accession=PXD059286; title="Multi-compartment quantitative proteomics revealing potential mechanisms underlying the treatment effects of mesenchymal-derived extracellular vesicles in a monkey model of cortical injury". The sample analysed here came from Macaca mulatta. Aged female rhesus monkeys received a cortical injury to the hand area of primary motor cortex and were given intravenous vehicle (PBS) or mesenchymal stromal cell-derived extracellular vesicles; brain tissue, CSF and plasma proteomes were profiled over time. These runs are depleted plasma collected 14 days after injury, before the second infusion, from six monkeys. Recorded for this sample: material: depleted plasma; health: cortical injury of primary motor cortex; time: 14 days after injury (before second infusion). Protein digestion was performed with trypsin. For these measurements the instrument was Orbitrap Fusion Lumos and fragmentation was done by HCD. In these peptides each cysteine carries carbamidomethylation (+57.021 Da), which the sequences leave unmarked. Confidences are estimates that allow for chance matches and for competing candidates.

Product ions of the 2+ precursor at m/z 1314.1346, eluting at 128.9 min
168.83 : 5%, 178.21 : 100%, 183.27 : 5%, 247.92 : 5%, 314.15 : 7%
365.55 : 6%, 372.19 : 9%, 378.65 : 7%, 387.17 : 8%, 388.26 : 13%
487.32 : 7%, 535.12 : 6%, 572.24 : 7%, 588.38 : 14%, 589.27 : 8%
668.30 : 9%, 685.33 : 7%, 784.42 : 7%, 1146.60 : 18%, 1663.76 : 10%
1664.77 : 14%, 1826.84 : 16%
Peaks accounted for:
y3	388.26
y4	487.32
y5	588.38
y11	1146.60
y15	1663.76
y16	1826.84
b3	314.15
b5	589.27
b5-NH3	572.24
b6-NH3	685.33
b15-H2O	1664.77
Top hit: ANQQFLVYCEIDGSGNGWTVLQK (prob. 90%)
Mods: only the fixed ones
Elemental formula: C116H175N31O37S
Theoretical neutral mass: 2626.2486 Da
Precursor mass error: +2.3 ppm
Explained intensity: 42%
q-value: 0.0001
Precursor neutral mass: 2626.255 Da
Order taken from the database: A1-Q3, Q4-F5, L6-V7, C9-D12, G13-W18, L21-K23